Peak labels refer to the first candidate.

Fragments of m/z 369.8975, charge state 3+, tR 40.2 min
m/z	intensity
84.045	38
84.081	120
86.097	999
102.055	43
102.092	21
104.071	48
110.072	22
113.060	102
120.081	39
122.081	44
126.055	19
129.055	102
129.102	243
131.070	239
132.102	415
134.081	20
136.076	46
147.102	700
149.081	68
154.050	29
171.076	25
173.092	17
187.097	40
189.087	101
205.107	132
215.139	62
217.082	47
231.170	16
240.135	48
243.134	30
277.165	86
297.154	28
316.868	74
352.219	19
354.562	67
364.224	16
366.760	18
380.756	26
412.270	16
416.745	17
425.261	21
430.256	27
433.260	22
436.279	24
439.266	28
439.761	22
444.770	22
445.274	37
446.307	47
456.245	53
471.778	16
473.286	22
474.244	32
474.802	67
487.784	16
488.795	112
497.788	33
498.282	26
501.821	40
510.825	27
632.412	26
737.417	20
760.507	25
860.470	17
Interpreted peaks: 132.102 [y1] | 231.170 [y2] | 446.307 [y7²⁺] | 510.825 [y8²⁺] | 217.082 [b2] | 173.092 [b3²⁺] | 439.266 [b7²⁺] | 488.795 [b8²⁺] | 501.821 [y8-H2O²⁺] | 430.256 [b7-H2O²⁺] | 189.087 [a2] | 364.224 [precursor-NH3³⁺] | 84.045 [E-H2O immonium] | 84.081 [K-NH3 immonium] | 86.097 [L/I immonium] | 102.055 [E immonium] | 136.076 [Y immonium]
Candidate peptides: {"SEKYKKLVL": "99%"}
Modified residues: none
Theoretical neutral mass: 1106.6699 Da
Error: +0.7 ppm
Intensity explained: 43%
Cleavages seen: 5 of 8
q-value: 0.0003

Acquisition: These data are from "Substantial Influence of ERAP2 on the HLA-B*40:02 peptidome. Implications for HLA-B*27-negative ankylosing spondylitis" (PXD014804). Material from Homo sapiens was analysed. Data were acquired on peptides that had not been treated with a protease. Precursors were fragmented using HCD; instrument: Q Exactive.